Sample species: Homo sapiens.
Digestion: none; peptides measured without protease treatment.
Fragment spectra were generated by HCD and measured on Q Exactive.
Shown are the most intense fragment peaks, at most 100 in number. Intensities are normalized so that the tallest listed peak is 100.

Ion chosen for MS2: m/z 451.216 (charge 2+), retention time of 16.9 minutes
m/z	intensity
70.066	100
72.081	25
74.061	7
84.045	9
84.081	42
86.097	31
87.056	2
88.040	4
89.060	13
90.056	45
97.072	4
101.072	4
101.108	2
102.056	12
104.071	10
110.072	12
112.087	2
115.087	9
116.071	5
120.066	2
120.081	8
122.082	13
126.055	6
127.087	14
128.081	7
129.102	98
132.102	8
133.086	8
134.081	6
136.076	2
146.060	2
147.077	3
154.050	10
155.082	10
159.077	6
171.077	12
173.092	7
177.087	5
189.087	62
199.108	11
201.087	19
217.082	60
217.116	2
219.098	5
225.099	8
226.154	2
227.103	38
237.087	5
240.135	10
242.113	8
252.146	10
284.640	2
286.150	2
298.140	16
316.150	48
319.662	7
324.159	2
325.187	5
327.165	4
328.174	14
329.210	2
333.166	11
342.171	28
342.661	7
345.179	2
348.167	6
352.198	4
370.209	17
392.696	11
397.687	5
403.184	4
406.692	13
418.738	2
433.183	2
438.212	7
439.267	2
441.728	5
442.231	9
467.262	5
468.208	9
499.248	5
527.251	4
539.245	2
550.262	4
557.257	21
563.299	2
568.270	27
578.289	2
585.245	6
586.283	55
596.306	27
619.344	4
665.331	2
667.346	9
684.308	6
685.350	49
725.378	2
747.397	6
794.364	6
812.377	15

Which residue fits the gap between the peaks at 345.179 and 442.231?
The gap is 97.052, which matches proline (P), residue mass 97.053.

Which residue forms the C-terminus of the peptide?
Alanine (A)

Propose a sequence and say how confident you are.
SEKPGSPEA
How sure: very high

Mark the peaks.
90.056 y1; 219.098 y2; 316.150 y3; 403.184 y4; 557.257 y6; 685.350 y7; 217.082 b2; 345.179 b3; 442.231 b4; 499.248 b5; 586.283 b6; 342.171 b7++; 812.377 b8; 406.692 b8++; 201.087 y2-H2O; 298.140 y3-H2O; 539.245 y6-H2O; 667.346 y7-H2O; 327.165 b3-H2O; 568.270 b6-H2O; 284.640 b6-H2O++; 665.331 b7-H2O; 333.166 b7-H2O++; 794.364 b8-H2O; 397.687 b8-H2O++; 189.087 a2; 127.087 int PG-CO; 155.082 int PG; 199.108 int PE-CO; 226.154 int KP; 227.103 int PE; 242.113 int PGS; 370.209 int KPGS; 468.208 int PGSPE; 70.066 immonium P; 84.045 immonium E-H2O; 84.081 immonium K-NH3; 101.108 immonium K; 102.056 immonium E

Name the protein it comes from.
Remodeling and spacing factor 1 (RSF1, Q96T23), residues 617 to 625.

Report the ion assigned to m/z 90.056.
The peak at m/z 90.056 comes from y1, that is, the last residue (A), charge 1+.

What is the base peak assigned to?
The ion immonium P accounts for m/z 70.066: the immonium ion of proline.

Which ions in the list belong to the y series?
y1, y2, y3, y4, y6 and y7.